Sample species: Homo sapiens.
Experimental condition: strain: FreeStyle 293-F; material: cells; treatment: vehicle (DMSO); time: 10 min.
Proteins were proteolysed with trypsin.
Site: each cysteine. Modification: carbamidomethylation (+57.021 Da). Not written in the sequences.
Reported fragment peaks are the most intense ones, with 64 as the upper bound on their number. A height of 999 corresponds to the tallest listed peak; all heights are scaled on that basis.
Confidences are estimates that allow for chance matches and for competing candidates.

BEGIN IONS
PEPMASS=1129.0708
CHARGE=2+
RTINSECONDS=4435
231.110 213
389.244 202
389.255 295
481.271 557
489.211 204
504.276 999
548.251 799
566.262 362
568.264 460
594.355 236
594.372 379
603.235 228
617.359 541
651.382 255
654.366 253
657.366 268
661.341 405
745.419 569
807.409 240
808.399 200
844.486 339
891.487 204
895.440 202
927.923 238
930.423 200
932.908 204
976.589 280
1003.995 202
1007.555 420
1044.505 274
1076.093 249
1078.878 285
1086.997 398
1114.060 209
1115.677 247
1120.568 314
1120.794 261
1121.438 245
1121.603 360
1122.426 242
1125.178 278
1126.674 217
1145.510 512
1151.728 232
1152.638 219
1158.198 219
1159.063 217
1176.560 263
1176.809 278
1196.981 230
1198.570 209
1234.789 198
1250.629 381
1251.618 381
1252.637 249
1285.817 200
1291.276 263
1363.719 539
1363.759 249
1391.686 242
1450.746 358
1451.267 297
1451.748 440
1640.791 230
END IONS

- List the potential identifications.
  AYMTVLQSIENYVQIDITR (prob. 99%)

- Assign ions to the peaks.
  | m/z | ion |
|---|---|
| 389.255 | y3 |
| 504.276 | y4 |
| 617.359 | y5 |
| 745.419 | y6 |
| 844.486 | y7 |
| 1007.555 | y8 |
| 1121.603 | y9 |
| 1363.719 | y11 |
| 1450.746 | y12 |
| 566.262 | b5 |
| 807.409 | b7 |
| 1640.791 | b14 |
| 548.251 | b5-H2O |
| 661.341 | b6-H2O |
| 1120.568 | precursor-NH3++ |
| 1451.748 | y12 M+1 |

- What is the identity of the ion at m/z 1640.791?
  That's b14 at m/z 1640.791, in other words the first 14 residues (AYMTVLQSIENYVQ), charge 1+.

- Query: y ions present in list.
  y3, y4, y5, y6, y7, y8, y9, y11 and y12.

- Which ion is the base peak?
  m/z 504.276 is labelled y4, which refers to the last 4 residues (DITR), charge 1+.

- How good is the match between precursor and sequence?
  The m/z should be 1129.0803 in theory, so the error is -8.4 ppm.